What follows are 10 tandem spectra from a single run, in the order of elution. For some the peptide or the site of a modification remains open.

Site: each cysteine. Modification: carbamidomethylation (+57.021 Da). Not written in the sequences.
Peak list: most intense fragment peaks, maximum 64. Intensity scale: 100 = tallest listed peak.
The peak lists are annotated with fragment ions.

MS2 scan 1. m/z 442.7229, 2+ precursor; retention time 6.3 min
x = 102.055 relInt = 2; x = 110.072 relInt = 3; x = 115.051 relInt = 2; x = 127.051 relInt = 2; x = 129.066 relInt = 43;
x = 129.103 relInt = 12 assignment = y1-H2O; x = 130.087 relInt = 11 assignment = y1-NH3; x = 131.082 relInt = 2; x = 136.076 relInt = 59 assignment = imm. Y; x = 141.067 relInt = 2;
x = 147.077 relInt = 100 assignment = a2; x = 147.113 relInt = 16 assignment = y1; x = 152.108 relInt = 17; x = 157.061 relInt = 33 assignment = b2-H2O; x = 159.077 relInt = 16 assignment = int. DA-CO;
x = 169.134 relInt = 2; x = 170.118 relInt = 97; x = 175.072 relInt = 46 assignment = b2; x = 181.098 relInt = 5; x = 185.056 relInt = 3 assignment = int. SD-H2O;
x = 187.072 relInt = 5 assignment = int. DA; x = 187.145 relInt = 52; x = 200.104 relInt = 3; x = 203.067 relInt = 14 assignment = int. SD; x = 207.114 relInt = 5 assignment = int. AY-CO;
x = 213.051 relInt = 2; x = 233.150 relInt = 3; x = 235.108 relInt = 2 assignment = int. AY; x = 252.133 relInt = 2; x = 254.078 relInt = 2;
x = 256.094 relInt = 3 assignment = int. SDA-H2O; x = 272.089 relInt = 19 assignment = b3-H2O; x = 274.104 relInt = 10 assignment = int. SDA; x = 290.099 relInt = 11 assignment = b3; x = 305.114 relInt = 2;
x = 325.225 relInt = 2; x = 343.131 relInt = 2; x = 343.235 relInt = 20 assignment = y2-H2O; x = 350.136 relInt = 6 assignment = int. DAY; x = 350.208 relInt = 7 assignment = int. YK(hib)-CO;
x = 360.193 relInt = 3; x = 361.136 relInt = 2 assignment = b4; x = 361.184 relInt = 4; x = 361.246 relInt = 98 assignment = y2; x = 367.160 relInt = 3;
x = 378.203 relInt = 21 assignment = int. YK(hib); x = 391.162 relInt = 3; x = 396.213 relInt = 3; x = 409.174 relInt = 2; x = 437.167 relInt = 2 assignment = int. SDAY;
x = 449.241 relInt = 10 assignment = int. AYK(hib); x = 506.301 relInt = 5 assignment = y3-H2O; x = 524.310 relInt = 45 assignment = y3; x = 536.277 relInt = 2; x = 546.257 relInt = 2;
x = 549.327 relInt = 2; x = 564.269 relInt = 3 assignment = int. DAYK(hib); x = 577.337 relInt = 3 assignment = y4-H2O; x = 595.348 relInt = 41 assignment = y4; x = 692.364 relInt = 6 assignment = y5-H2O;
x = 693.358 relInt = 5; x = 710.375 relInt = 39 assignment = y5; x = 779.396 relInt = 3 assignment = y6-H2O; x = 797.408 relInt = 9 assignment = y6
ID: SSDAYK(hib)K [90%]

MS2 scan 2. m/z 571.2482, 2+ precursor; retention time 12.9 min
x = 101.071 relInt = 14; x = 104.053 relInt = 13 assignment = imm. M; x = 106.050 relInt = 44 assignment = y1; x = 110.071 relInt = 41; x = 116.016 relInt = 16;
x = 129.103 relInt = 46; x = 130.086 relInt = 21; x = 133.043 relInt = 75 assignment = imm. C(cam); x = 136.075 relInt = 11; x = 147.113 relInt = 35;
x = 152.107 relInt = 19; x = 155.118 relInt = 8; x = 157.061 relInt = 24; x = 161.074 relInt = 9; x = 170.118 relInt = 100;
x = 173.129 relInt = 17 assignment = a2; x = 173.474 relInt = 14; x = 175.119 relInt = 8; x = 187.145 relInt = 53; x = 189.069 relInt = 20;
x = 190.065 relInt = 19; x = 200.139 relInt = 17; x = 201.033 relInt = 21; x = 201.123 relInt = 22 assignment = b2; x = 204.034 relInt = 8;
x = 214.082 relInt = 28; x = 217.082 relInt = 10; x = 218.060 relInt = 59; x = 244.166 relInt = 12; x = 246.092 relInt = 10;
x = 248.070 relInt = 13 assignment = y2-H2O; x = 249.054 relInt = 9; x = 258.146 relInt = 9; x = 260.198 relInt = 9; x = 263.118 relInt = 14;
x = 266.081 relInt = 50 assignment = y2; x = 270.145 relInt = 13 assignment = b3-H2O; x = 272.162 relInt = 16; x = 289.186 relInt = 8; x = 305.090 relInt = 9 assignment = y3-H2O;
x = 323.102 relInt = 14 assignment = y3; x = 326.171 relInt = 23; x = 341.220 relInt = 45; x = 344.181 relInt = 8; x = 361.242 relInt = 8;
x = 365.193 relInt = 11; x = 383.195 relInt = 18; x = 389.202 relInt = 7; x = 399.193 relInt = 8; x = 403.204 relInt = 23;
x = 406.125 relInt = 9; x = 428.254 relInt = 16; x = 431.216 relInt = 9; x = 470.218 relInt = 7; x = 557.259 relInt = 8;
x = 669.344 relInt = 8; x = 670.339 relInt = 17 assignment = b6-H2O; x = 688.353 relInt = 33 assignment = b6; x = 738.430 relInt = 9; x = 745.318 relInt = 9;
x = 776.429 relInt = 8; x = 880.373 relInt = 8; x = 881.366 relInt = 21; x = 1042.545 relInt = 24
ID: LSSEK(hib)GMGCS [90%]

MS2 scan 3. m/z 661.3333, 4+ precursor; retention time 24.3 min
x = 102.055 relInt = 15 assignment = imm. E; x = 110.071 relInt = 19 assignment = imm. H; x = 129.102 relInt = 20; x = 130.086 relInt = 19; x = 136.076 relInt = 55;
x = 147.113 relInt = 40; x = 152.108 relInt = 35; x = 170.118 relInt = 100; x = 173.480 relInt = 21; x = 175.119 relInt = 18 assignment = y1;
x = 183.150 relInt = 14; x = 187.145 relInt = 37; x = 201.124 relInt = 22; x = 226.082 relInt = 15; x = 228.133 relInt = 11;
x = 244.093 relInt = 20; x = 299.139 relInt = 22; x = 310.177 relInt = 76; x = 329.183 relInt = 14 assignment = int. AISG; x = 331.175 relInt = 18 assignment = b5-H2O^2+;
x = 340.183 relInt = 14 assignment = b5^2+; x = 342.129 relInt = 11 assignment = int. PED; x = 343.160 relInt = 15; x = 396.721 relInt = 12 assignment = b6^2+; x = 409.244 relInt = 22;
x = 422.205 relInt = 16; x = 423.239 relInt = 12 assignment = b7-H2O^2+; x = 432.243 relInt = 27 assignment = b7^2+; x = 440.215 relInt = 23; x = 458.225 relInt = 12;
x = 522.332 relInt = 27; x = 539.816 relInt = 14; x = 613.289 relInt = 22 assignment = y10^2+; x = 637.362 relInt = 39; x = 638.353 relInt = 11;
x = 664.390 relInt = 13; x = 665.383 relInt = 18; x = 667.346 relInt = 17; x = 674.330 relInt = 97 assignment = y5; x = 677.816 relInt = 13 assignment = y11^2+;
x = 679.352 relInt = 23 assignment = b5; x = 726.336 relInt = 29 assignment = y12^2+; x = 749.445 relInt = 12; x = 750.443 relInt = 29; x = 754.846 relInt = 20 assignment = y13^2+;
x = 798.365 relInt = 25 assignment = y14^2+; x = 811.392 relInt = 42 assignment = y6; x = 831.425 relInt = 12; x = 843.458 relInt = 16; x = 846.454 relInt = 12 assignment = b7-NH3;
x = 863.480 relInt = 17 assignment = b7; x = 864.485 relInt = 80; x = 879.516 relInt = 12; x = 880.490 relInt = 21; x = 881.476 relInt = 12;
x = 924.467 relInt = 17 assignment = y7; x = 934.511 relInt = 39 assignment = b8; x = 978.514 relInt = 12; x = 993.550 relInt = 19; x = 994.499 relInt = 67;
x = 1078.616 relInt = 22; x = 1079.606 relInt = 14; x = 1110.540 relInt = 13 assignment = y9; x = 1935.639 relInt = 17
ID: QAHQK(hib)LAAISGPEDGEIHPEICR [90%]

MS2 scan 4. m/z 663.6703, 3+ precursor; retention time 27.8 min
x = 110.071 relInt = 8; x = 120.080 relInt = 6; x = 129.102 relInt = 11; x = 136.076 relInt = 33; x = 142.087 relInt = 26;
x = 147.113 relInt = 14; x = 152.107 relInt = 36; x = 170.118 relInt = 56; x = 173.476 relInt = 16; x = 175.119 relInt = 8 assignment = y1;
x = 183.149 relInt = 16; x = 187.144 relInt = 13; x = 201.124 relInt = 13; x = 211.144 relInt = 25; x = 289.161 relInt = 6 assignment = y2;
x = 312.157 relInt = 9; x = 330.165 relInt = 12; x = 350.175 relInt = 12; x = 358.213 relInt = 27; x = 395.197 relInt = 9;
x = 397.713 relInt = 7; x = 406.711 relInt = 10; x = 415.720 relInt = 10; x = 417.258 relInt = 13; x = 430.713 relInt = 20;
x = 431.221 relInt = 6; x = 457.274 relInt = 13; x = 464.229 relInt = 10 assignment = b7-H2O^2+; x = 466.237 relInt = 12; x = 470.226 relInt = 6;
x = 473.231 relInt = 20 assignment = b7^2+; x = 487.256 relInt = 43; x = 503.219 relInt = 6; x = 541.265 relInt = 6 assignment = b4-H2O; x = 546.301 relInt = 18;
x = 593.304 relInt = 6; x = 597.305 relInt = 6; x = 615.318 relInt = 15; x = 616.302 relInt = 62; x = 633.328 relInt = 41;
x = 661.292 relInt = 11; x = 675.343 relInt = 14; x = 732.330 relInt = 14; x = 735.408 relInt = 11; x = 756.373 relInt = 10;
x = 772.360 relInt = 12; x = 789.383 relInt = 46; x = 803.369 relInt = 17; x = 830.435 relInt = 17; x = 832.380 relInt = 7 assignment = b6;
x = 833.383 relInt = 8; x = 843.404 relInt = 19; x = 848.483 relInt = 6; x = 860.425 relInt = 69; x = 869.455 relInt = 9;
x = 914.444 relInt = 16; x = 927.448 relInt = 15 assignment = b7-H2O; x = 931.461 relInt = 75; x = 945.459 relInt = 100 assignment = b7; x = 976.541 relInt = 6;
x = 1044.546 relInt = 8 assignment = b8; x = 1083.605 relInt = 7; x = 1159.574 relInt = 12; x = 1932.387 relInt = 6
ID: ETK(hib)NLCLVM(ox)GQGPGLNR [35%]

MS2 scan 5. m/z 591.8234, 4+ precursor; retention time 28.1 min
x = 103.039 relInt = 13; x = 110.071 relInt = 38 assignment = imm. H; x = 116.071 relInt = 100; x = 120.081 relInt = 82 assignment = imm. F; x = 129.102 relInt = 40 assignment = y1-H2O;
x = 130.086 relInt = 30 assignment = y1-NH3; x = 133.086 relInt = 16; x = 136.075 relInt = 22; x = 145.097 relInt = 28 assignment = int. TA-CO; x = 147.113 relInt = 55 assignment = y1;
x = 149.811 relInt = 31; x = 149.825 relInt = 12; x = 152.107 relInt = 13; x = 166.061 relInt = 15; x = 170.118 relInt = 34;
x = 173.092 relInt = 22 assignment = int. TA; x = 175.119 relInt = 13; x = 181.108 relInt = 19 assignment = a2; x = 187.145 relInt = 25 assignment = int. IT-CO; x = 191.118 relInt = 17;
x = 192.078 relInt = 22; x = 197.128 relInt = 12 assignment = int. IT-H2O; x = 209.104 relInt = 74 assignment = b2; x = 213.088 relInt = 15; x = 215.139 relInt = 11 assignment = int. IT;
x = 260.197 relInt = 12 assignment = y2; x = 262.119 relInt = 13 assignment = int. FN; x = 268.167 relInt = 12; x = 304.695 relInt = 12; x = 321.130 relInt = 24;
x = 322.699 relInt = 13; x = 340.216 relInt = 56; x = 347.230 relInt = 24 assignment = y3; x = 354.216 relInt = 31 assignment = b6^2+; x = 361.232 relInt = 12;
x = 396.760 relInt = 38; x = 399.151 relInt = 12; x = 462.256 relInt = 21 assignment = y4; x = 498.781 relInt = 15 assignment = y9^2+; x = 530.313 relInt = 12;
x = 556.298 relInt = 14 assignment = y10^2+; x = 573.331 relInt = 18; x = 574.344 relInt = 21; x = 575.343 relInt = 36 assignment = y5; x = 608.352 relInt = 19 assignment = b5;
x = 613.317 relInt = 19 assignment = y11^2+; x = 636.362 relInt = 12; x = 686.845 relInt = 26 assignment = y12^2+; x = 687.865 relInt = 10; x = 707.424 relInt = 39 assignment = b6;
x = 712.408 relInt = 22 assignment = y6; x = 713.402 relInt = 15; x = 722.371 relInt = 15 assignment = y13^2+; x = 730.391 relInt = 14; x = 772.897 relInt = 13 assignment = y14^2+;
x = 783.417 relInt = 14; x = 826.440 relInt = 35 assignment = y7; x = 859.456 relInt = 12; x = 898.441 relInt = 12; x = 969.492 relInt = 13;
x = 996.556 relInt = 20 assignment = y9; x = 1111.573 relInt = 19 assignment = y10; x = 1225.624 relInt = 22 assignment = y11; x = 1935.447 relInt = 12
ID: AHGKK(hib)VITAFNDGLNHLDSLK [65%] or AHGK(hib)KVITAFNDGLNHLDSLK [25%]

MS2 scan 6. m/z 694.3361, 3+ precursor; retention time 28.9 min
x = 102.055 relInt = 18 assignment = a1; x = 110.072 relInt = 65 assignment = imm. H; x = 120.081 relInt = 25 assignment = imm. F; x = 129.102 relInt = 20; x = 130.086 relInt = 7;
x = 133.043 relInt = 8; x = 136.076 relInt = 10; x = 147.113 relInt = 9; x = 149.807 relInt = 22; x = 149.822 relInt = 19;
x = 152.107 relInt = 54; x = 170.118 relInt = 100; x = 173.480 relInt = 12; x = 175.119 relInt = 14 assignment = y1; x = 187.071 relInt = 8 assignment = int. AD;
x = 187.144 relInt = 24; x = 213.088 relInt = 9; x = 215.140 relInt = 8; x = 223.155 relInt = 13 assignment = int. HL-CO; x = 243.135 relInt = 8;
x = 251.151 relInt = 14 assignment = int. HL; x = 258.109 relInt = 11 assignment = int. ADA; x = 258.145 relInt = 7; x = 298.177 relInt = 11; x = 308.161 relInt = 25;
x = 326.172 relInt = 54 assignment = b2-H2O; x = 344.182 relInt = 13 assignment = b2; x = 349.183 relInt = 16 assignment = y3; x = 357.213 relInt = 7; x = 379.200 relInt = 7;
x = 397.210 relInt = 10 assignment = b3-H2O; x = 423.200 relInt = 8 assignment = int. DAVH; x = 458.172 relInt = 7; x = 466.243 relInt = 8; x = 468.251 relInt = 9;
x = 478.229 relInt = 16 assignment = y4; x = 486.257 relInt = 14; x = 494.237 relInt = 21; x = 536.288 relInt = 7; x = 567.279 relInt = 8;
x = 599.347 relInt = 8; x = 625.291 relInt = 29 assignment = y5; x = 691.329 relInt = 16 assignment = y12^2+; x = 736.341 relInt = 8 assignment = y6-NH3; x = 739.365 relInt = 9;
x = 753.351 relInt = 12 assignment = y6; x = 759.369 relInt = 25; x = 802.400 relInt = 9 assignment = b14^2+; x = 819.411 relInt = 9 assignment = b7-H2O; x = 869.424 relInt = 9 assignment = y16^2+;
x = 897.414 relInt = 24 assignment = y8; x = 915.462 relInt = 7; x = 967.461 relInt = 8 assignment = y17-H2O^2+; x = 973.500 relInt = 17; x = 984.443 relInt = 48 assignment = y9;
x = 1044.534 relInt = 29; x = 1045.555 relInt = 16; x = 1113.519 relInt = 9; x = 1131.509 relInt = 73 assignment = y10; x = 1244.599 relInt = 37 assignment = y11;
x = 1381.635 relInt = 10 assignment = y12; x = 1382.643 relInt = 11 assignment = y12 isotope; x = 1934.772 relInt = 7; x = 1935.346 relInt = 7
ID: EK(hib)ADAVHLFSGSQFESSR [90%]

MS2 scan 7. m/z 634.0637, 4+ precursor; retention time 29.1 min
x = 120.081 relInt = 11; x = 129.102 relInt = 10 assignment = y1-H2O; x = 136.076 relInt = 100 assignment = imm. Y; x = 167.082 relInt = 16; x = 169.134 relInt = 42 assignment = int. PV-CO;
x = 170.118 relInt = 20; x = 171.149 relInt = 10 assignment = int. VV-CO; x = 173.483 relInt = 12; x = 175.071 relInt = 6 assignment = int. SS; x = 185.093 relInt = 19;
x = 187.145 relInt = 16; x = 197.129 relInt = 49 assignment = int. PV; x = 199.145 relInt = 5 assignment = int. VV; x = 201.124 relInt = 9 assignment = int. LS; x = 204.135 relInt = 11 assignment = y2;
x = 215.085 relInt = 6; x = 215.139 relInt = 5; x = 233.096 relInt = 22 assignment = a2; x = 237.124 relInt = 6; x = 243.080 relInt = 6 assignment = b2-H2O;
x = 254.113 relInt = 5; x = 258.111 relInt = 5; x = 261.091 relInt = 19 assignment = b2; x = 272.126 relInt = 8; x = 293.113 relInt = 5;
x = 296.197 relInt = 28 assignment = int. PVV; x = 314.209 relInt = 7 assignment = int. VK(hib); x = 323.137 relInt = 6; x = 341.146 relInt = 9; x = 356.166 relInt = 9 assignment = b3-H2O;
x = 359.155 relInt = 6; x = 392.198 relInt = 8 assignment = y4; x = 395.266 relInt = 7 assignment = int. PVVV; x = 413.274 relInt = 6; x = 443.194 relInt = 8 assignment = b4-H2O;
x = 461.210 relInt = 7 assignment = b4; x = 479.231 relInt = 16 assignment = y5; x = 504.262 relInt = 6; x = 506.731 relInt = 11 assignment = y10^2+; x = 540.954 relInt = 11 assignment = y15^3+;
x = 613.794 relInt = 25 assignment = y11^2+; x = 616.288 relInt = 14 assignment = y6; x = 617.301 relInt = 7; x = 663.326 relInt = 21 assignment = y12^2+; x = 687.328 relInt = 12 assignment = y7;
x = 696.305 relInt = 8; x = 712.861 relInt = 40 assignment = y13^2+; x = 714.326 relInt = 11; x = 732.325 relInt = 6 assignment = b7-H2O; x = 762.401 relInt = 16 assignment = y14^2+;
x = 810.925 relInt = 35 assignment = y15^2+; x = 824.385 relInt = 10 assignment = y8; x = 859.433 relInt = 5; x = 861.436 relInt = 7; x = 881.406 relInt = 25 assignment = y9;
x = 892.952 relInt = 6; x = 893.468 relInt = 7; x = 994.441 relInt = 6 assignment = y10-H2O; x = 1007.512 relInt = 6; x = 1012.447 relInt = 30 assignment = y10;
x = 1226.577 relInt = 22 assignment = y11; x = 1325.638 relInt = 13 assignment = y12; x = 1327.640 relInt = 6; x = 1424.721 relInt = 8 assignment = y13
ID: EMLSSTTYPVVVK(hib)MGHAHSGMGK [90%]

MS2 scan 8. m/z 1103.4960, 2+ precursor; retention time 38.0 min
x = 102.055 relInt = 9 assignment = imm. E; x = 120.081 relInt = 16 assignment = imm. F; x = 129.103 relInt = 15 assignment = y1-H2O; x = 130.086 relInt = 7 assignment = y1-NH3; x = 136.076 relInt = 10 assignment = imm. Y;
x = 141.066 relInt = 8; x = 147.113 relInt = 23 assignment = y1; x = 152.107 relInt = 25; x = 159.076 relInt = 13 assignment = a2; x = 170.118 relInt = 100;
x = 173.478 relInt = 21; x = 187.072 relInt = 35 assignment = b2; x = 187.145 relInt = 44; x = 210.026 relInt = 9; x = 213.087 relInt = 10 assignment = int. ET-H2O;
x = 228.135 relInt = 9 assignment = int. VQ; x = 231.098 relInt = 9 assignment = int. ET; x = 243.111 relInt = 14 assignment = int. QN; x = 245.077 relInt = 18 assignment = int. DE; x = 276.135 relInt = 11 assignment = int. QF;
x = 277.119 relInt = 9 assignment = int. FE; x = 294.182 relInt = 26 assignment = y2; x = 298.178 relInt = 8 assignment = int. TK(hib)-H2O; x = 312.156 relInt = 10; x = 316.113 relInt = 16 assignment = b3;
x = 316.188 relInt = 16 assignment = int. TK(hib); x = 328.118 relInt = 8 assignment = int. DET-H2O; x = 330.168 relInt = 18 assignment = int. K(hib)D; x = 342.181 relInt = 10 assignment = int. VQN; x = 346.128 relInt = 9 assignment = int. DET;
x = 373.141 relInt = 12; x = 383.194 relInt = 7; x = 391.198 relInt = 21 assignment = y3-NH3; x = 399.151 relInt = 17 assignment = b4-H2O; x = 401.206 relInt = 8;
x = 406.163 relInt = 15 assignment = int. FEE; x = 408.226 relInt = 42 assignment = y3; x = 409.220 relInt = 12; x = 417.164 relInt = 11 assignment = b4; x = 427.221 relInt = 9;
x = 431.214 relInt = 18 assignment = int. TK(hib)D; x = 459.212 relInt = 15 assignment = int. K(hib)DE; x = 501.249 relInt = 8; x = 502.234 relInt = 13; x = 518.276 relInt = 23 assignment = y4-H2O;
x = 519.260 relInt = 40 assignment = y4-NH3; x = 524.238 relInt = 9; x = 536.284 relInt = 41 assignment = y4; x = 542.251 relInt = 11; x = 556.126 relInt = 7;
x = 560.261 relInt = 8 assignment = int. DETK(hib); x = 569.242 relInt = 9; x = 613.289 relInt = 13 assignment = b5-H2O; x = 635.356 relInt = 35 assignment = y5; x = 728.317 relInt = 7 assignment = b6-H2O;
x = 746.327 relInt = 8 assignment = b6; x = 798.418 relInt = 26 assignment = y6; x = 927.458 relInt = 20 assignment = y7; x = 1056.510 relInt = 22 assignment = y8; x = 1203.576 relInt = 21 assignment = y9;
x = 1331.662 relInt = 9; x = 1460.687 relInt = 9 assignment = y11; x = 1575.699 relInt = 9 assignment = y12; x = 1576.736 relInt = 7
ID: ADETK(hib)DEQFEEYVQNFK [90%]

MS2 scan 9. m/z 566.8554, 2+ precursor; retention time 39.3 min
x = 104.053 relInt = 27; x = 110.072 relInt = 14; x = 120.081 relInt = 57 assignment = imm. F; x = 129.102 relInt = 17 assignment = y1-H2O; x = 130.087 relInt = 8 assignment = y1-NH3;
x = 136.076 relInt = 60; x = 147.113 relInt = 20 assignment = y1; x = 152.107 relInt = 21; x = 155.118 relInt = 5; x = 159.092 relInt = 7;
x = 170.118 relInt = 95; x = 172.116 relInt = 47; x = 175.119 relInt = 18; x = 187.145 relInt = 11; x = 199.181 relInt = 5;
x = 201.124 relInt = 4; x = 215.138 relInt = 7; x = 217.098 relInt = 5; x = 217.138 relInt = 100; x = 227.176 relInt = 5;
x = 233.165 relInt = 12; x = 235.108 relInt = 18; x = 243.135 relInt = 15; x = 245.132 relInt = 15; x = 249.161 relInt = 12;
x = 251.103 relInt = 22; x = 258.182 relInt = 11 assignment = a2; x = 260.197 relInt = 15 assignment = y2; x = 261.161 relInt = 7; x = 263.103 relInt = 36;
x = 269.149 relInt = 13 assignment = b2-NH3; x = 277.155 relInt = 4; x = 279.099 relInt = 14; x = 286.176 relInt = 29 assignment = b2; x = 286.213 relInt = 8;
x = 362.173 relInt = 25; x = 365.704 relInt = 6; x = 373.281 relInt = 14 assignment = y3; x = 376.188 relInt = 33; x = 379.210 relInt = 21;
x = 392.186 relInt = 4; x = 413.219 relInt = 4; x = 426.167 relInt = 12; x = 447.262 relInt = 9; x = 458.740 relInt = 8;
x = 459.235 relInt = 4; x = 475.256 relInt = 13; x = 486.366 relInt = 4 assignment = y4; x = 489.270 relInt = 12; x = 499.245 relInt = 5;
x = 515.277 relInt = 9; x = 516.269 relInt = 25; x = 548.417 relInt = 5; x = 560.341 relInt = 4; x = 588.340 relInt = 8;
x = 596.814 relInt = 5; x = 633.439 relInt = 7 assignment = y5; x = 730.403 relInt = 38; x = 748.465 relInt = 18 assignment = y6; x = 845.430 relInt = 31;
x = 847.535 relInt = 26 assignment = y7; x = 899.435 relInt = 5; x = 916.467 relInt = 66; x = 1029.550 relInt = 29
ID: AK(hib)VDFILLK [90%]

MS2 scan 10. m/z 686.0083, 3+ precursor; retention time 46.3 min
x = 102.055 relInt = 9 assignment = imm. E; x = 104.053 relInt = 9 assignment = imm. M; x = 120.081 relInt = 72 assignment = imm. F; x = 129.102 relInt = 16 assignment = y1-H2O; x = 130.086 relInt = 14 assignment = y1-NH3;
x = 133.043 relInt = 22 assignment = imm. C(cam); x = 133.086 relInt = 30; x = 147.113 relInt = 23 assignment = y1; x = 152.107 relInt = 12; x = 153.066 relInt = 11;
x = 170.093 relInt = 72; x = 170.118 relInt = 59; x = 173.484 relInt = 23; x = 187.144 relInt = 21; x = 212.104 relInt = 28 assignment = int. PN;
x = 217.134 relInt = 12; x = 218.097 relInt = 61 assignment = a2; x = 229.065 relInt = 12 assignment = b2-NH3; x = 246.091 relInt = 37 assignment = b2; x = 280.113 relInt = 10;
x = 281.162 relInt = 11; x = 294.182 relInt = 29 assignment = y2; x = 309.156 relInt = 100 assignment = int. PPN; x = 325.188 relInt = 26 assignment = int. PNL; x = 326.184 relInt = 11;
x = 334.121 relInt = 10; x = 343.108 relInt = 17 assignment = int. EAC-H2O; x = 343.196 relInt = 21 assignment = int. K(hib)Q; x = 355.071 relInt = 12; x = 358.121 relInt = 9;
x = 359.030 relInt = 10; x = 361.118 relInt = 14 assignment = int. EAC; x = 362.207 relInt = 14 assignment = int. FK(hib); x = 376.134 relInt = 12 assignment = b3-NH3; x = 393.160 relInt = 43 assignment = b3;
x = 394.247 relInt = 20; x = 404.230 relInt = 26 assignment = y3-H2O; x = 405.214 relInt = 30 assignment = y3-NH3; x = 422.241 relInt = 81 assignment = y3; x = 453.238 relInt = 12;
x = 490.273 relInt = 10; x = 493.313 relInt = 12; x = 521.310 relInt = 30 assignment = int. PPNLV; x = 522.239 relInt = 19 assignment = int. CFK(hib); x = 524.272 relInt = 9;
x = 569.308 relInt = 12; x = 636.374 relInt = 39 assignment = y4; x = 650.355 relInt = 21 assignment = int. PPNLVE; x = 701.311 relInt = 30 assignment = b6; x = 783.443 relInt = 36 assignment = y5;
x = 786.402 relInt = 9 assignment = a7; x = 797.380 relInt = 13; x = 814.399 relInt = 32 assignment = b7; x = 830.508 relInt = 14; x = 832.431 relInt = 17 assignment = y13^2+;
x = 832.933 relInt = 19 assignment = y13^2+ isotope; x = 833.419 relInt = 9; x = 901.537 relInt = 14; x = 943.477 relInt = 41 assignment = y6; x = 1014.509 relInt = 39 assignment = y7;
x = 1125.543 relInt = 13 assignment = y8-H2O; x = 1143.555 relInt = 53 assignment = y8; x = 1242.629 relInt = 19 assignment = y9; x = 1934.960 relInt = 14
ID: NMFPPNLVEACFK(hib)QFK [90%]

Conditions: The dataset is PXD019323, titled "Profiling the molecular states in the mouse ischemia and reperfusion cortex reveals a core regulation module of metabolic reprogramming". Origin (species): Mus musculus. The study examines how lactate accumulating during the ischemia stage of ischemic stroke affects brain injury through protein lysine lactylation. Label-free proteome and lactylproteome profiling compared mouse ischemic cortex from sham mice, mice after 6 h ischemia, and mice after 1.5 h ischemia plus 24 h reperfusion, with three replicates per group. Enzymatic digestion was performed using trypsin. The instrument in this experiment was Q Exactive Plus; ions were fragmented by HCD.